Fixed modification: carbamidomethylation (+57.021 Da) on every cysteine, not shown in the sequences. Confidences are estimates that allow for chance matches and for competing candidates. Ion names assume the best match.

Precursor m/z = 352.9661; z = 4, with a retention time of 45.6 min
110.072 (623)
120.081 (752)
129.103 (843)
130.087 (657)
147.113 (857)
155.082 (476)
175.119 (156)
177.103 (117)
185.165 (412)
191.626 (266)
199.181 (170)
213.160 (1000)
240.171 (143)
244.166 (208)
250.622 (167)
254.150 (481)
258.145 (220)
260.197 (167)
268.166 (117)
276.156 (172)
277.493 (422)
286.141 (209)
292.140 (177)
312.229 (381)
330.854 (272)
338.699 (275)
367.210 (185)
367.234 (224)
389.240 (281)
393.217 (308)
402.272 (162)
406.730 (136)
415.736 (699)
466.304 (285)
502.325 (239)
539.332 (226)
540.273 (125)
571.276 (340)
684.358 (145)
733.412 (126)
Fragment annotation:
147.11 y1
260.20 y2
402.27 y4
539.33 y5
338.70 y6(2+)
733.41 y7
367.21 y7(2+)
415.74 y8(2+)
277.49 y8(3+)
213.16 b2
312.23 b3
466.30 b5
129.10 y1-H2O
130.09 y1-NH3
185.17 a2
155.08 int(PG)
254.15 int(VPG)
268.17 int(PGI)
292.14 int(PGH)
367.23 int(LVPG)
571.28 int(PGHHAA)
110.07 H immonium
ID: VLVPGIPGHHAAIK 99%
Modifications: none
Bonds covered: 10 of 13
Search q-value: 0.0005
From protein: WD repeat-containing protein 43 (WDR43, Q15061)
Organism: Homo sapiens

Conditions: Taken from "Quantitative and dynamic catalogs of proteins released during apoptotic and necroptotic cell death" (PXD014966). The material is from Homo sapiens. Conditions of this sample: treatment: vehicle (DMSO); time: 7 h; method: label-free. Proteolytic enzyme: trypsin. Fragmentation was done with HCD.